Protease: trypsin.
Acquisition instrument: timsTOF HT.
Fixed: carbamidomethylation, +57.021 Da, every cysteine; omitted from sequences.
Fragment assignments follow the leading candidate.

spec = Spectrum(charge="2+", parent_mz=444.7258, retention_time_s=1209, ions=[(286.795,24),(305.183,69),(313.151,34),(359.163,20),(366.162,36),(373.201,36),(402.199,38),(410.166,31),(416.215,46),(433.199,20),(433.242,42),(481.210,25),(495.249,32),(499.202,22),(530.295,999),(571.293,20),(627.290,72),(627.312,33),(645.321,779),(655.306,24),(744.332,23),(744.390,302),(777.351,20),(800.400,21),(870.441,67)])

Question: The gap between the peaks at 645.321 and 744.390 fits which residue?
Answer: Observed 99.069, residue mass 99.068, matched to valine (V).

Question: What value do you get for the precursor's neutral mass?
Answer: It is 887.437 Da, since (m/z − 1.00728) × 2 gives that value.

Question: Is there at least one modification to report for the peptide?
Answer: No reportable modification.

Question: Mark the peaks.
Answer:
305.183  y3
313.151  internal PQS
416.215  y8++
433.242  y4
530.295  y5
627.312  y6-H2O
645.321  y6
744.390  y7

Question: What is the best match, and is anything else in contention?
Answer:
#1 GSVDPQSAK	99%

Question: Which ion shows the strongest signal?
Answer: The signal at m/z 530.295 corresponds to y5, namely the last 5 residues (PQSAK), charge 1+.

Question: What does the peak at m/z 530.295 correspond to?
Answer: m/z 530.295 represents y5, namely the last 5 residues (PQSAK), charge 1+.